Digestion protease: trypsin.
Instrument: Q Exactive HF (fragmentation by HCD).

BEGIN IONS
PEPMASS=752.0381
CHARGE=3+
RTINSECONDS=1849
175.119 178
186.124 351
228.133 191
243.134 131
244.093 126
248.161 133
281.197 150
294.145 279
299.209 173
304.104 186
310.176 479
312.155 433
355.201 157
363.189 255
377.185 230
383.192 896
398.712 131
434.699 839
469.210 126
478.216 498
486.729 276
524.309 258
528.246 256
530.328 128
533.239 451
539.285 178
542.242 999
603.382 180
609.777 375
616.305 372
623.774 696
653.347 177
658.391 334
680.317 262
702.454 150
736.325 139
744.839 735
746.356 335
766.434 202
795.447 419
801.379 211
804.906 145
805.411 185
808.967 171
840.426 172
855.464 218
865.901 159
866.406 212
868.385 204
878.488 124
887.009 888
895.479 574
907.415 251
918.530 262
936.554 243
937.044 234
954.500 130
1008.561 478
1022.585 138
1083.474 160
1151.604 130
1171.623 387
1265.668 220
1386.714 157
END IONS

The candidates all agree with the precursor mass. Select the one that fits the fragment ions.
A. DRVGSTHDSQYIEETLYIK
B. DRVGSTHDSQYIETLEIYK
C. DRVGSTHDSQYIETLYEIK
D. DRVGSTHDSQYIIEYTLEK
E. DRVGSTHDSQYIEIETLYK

E, which is DRVGSTHDSQYIEIETLYK. Ion types: b and y; matched: 15 for A, 16 for B, 15 for C, 15 for D and 20 for E.

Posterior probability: 99%
Ion assignments:
m/z 243.134: int(IE)
m/z 310.176: y2+
m/z 377.185: b7++
m/z 434.699: b8++
m/z 469.210: b9-H2O++
m/z 478.216: b9++
m/z 524.309: y4+
m/z 533.239: b10-H2O++
m/z 542.242: b10++
m/z 616.305: b6+
m/z 623.774: b11++
m/z 653.347: y5+
m/z 680.317: b12++
m/z 744.839: b13++
m/z 746.356: prec-NH3+++
m/z 766.434: y6+
m/z 801.379: b14++
m/z 865.901: b15++
m/z 866.406: b15++ M+1
m/z 868.385: b8+
m/z 895.479: y7+
m/z 907.415: b16-H2O++
m/z 1008.561: y8+
m/z 1083.474: b10+
m/z 1171.623: y9+
m/z 1386.714: y11+